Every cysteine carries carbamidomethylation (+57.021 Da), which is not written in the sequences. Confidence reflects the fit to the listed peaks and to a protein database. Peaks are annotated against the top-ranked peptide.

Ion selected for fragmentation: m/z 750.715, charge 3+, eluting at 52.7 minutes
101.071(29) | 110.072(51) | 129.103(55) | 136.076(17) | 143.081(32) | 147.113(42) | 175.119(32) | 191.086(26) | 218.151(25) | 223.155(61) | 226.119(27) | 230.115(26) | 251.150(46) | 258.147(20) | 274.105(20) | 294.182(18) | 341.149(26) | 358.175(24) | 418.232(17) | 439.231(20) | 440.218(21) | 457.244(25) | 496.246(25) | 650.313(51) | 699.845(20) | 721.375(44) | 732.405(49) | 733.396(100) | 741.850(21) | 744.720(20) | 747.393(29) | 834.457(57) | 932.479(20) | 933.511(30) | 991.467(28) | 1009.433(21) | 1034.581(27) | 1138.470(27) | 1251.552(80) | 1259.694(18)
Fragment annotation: 101.071 (imm(Q)), 110.072 (imm(H)), 129.103 (y1-H2O), 147.113 (y1), 258.147 (y2-H2O), 274.105 (b3), 650.313 (b12-H2O++), 699.845 (b13-H2O++), 721.375 (y7), 744.720 (parent-H2O+++), 834.457 (y8), 932.479 (y17++), 933.511 (y9), 991.467 (b9), 1034.581 (y10), 1259.694 (y12)
Best candidate: ASDLHQTHTPQTVIASSTVEK
ID confidence: fairly high, 90%
Modified residues: none; Chemical formula: C95H156N28O35; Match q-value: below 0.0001; Source protein: Beta-lactamase-related domain-containing protein (DPMN_111499, A0A9D4QP30); Location: 300-320; Observed mass: 2249.123 Da; Residues the ladder does not order: A1-D3, H5-T9, P10-Q11, A15-E20

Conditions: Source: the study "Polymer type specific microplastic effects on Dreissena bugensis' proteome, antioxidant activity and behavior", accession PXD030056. Derived from Dreissena rostriformis bugensis. Protein digestion was performed with trypsin. Measurements were performed with Q Exactive HF-X as the instrument.